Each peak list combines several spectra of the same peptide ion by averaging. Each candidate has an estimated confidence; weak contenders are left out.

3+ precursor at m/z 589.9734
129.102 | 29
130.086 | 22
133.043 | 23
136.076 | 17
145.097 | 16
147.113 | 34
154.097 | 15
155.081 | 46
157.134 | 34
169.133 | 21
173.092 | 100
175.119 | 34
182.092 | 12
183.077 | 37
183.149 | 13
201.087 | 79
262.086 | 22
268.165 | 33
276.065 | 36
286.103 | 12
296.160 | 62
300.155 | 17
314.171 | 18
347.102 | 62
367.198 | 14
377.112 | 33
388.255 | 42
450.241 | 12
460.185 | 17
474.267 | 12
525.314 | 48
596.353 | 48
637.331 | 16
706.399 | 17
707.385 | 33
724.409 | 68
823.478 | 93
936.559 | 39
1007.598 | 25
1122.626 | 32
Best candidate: EALATC(cam)DALVQAHGALK (almost certain, 99%)
Elemental formula: C75H126N22O25S; Monoisotopic mass: 1766.8985 Da; Source protein: Fumarate hydratase class II (fumC, P05042); Species: Escherichia coli; Order taken from the database: E1-A2, A4-C6, G14-L16
Assignments: 129.102: y1-H2O | 130.086: y1-NH3 | 133.043: imm. C(cam) | 147.113: y1 | 173.092: a2 | 183.077: b2-H2O | 201.087: b2 | 262.086: int TC(cam) | 276.065: int C(cam)D | 296.160: b3-H2O | 300.155: int DAL | 314.171: b3 | 347.102: int C(cam)DA | 367.198: b4-H2O | 377.112: int TC(cam)D | 388.255: y4 | 460.185: int C(cam)DAL | 525.314: y5 | 596.353: y6 | 707.385: y7-NH3 | 724.409: y7 | 823.478: y8 | 936.559: y9 | 1007.598: y10 | 1122.626: y11

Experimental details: The sample under study is from Escherichia coli. Frag. method: HCD.